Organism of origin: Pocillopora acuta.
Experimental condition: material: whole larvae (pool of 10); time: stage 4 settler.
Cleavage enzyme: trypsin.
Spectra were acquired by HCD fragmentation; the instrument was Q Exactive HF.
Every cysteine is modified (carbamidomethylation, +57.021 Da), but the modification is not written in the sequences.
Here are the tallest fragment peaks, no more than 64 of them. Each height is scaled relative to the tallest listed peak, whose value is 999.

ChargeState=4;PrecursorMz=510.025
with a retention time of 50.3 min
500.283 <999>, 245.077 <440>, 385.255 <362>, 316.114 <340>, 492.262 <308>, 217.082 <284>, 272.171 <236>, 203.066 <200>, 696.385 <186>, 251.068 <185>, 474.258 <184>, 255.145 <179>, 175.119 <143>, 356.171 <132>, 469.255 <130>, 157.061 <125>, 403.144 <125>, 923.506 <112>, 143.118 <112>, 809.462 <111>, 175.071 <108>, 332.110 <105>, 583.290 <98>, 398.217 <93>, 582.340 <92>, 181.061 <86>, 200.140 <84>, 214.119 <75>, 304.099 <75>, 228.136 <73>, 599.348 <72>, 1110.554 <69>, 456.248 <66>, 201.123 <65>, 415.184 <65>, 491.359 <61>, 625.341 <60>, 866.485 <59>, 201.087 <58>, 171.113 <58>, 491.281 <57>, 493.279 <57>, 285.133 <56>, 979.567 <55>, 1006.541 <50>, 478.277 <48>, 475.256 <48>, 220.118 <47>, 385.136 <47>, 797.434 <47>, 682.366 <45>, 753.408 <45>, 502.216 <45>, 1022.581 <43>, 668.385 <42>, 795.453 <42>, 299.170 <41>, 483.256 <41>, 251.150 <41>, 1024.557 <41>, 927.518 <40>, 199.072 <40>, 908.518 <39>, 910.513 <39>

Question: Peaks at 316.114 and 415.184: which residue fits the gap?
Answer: The observed gap, 99.070, agrees with the residue mass of valine (V), 99.068.

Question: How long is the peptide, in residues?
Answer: Peptide length = 18 residues.

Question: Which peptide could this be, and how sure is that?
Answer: DEAVNLAFHILNTVDIPR
Conf.: 99%

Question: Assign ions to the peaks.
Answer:
175.119: y1
272.171: y2
385.255: y3
500.283: y4
599.348: y5
927.518: y8
245.077: b2
316.114: b3
415.184: b4
1110.554: b10
255.145: y2-NH3
483.256: y4-NH3
217.082: a2
143.118: internal-AV-CO
171.113: internal-AV
200.140: internal-NL-CO
201.087: internal-EA
201.123: internal-TV
214.119: internal-VN
228.136: internal-NL
251.150: internal-HI
285.133: internal-FH
299.170: internal-NLA
356.171: internal-AFH
398.217: internal-FHI
469.255: internal-LAFH
478.277: internal-HILN

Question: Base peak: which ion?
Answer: m/z 500.283 is y4: the last 4 residues (DIPR), charge 1+.

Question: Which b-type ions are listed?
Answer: b2, b3, b4 and b10.

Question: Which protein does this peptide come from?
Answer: Choloylglycine hydrolase/NAAA C-terminal domain-containing protein (PMEA_00025239, A0AAU9XLN9, Pocillopora meandrina), residues 273 to 290 (shared; other genes: 1).